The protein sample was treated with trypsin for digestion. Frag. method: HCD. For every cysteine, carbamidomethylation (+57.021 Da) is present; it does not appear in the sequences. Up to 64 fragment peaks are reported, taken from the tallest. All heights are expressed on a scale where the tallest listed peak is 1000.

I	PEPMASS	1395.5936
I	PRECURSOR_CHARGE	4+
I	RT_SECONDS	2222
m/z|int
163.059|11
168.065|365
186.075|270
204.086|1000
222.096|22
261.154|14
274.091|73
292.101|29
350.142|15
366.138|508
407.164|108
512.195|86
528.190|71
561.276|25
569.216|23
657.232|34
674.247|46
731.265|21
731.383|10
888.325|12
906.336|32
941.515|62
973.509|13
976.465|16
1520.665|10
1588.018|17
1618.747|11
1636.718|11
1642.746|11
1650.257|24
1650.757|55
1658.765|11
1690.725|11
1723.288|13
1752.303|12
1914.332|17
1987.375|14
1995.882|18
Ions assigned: none
Interpretation: no reliable match
Neutral mass: 5578.345 Da